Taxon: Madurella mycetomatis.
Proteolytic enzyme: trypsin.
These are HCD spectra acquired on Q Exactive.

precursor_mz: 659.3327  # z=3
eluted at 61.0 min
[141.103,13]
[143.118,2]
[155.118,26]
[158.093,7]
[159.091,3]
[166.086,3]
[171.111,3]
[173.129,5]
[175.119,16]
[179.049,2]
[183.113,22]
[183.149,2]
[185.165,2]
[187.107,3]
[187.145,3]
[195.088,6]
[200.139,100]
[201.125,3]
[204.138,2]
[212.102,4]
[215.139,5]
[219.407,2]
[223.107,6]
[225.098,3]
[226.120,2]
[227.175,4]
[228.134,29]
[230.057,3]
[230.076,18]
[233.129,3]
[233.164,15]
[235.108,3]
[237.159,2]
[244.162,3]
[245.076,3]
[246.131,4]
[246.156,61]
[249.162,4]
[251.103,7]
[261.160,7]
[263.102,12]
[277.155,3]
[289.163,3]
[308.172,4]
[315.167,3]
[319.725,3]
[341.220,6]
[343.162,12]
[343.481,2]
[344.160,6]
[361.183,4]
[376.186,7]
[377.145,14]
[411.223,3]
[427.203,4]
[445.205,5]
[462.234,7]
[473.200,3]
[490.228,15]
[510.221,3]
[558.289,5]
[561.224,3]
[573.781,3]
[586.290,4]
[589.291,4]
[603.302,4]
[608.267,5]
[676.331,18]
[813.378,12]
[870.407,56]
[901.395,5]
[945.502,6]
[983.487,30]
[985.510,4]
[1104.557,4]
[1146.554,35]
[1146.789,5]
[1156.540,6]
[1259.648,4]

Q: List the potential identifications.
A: NILFDNIYIGHSVEDAR (near certain, 99%)

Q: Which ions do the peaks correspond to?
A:
143.118,IG-28 internal
158.093,y(1)-17
171.111,IG internal
175.119,y(1)
187.107,SV internal
195.088,GH internal
200.139,a(2)
225.098,HS internal
227.175,IL internal
228.134,b(2)
230.076,DN internal
233.164,LF-28 internal
235.108,FD-28 internal
245.076,ED internal
246.156,y(2)
249.162,IY-28 internal
261.160,LF internal
263.102,FD internal
277.155,IY internal
308.172,IGH internal
341.220,b(3)
343.162,DNI internal
344.160,y(3)-17
361.183,y(3)
376.186,LFD internal
377.145,FDN internal
473.200,y(4)-17
490.228,y(4)
573.781,y(10)^2
586.290,b(5)-17
589.291,y(5)
603.302,b(5)
676.331,y(6)
813.378,y(7)
870.407,y(8)
983.487,y(9)
1146.554,y(10)
1259.648,y(11)

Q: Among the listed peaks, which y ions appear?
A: y1, y2, y3, y4, y5, y6, y7, y8, y9, y10 and y11.

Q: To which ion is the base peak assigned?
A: What appears at m/z 200.139 is a(2), namely the first 2 residues (NI), charge 1+, minus CO.